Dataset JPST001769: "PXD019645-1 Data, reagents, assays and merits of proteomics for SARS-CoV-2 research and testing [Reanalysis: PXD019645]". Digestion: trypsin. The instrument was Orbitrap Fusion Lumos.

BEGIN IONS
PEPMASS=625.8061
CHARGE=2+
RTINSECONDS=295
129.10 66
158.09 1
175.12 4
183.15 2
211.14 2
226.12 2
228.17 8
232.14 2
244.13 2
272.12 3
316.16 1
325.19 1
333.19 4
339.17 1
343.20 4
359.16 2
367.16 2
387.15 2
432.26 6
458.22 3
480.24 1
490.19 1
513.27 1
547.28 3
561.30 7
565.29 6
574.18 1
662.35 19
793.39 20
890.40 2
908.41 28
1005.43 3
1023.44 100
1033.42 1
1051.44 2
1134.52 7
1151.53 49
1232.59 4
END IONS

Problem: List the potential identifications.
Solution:
  VKDDMTEVTGR (prob. 99%)

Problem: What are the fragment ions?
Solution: y1-17 = 158.09, y1 = 175.12, b2-17 = 211.14, b2 = 228.17, y2 = 232.14, internal-KD = 244.13, y3-17 = 316.16, b3-18 = 325.19, y3 = 333.19, b3 = 343.20, internal-KDD = 359.16, y4 = 432.26, internal-KDDM = 490.19, y5 = 561.30, y6 = 662.35, y7 = 793.39, y8-18 = 890.40, y8 = 908.41, y9-18 = 1005.43, y9 = 1023.44, y10-17 = 1134.52, y10 = 1151.53